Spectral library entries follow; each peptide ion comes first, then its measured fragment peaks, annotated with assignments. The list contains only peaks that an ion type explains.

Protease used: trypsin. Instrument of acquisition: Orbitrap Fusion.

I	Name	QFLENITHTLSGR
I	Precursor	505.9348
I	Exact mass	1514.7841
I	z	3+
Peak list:
175.118 (59) [y1]
215.139 (95) [int(IT)]
239.113 (61) [int(TH)]
243.133 (126) [int(LE)]
244.092 (62) [int(EN)]
248.139 (156) [a2]
258.123 (92) [b2-18]
319.172 (149) [y3]
326.679 (132) [y6-18^2]
335.685 (216) [y6^2]
357.177 (92) [int(LEN)]
372.192 (76) [b3-17]
377.203 (116) [y7-18^2]
386.209 (244) [y7^2]
432.256 (220) [y4]
442.752 (124) [y8^2]
483.246 (63) [b8-18^2]
490.768 (73) [y9-18^2]
491.261 (72) [y9-17^2]
499.773 (425) [y9^2]
499.932 (1000) [prec-18^3]
533.304 (557) [y5]
533.769 (54) [b9-18^2]
555.289 (450) [y10-18^2]
564.294 (555) [y10^2]
611.830 (72) [y11-18^2]
614.294 (213) [b5-18]
620.837 (475) [y11^2]
652.351 (62) [y6-18]
670.363 (473) [y6]
694.369 (83) [y12^2]
727.378 (138) [b6-18]
753.397 (58) [y7-18]
771.410 (495) [y7]
828.423 (78) [b7-18]
884.491 (64) [y8]
998.539 (72) [y9]
Match confidence: 99%

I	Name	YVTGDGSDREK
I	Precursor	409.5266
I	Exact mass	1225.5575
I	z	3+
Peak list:
129.102 (452) [y1-18]
130.086 (113) [y1-17]
131.081 (87) [int(TG-28)]
136.075 (1000) [imm. Y]
147.112 (205) [y1]
159.076 (126) [int(TG)]
173.128 (59) [int(VT-28)]
201.123 (47) [int(VT)]
235.144 (713) [a2]
263.139 (105) [b2]
274.103 (73) [int(TGD)]
346.172 (212) [y6^2]
403.686 (146) [y7^2]
423.193 (38) [y8-18^2]
432.196 (188) [y8^2]
432.258 (106) [y3]
473.715 (109) [y9-18^2]
482.721 (587) [y9^2]
523.252 (36) [y10-18^2]
532.259 (123) [y10^2]
547.278 (68) [y4]
634.317 (90) [y5]
673.328 (67) [y6-18]
691.337 (381) [y6]
788.357 (45) [y7-18]
806.366 (192) [y7]
845.378 (32) [y8-18]
863.386 (264) [y8]
964.431 (45) [y9]
Match confidence: 99%

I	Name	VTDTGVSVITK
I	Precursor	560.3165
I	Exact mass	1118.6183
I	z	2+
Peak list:
129.102 (218) [y1-18]
147.112 (88) [y1]
173.128 (625) [a2]
183.112 (94) [b2-18]
201.123 (538) [b2]
217.081 (180) [int(TD)]
248.160 (162) [y2]
298.140 (145) [b3-18]
316.150 (93) [b3]
361.246 (152) [y3]
373.170 (123) [int(DTGV)]
417.194 (82) [b4]
451.257 (71) [y9-18^2]
501.779 (103) [y10-18^2]
502.277 (108) [y10-18^2 iso1]
547.346 (277) [y5]
642.311 (66) [b7-18]
646.411 (112) [y6]
703.436 (461) [y7]
804.483 (442) [y8]
901.493 (75) [y9-18]
919.510 (1000) [y9]
1020.557 (348) [y10]
Match confidence: 99%

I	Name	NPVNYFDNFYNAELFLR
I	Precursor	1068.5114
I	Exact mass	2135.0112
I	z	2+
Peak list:
175.119 (289) [y1]
195.075 (195) [b2-17]
212.103 (485) [b2]
288.203 (305) [y2]
293.159 (390) [b3-18]
294.145 (572) [b3-17]
311.172 (1000) [b3]
408.187 (483) [b4-17]
425.215 (505) [b4]
435.270 (265) [y3]
548.359 (318) [y4]
571.249 (453) [b5-17]
588.283 (443) [b5]
748.439 (298) [y6]
862.473 (383) [y7]
1011.478 (282) [y16^2]
1025.538 (945) [y8]
1172.605 (592) [y9]
1286.635 (611) [y10]
1401.682 (918) [y11]
1548.740 (830) [y12]
1711.799 (344) [y13]
1825.848 (632) [y14]
1826.844 (828) [y14 iso1]
Match confidence: 99%